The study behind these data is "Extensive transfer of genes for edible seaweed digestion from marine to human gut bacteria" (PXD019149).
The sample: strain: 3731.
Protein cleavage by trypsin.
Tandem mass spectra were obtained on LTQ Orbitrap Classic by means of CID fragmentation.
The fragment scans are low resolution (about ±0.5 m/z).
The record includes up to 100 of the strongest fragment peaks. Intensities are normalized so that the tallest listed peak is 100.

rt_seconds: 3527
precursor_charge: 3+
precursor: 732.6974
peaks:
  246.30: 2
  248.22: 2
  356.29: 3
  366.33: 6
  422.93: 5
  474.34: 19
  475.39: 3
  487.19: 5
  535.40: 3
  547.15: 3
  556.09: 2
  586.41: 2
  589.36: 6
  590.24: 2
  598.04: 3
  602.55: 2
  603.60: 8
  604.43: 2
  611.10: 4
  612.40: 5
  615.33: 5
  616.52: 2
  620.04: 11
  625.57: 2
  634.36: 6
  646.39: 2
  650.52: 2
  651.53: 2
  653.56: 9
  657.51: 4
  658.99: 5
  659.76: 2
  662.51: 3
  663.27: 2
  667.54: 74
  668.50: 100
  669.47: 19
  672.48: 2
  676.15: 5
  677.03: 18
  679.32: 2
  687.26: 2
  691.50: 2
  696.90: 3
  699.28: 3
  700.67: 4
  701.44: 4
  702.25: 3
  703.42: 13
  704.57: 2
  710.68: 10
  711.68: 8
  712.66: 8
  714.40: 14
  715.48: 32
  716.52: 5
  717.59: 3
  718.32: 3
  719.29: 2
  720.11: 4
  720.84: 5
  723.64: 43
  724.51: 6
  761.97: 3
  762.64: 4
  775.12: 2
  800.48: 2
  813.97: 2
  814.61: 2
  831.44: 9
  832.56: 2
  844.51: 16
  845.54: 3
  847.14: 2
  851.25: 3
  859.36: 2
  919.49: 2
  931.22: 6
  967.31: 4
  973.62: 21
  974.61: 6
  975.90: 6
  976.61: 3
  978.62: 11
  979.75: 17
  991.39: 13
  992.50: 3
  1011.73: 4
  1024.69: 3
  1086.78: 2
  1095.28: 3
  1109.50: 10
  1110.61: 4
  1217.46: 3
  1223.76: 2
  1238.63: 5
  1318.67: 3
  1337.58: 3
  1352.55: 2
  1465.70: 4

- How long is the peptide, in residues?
  It has 20 residues.

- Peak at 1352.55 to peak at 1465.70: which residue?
  Here the gap is 113.15, a match for leucine or isoleucine (L/I) with its residue mass of 113.08.

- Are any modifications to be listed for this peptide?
  Yes; oxidation on M9 and oxidation on M16.

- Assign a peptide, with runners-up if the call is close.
  1) KDGNSINAM[+15.9949]YLELPVM[+15.9949]AAAR, 99%

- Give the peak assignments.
  b9^2 (474.34) | b11^2 (612.40) | b6 (615.33) | b6 isotope (616.52) | y11^2 (625.57) | y6 (634.36) | b12^2 (677.03) | y7-NH3 (714.40) | b8 (800.48) | b15^2 (831.44) | y8 (844.51) | y8 isotope (845.54) | y9 (973.62) | y9 isotope (974.61) | b19^2 (1011.73) | y10 (1086.78) | b12 (1352.55) | b13 (1465.70)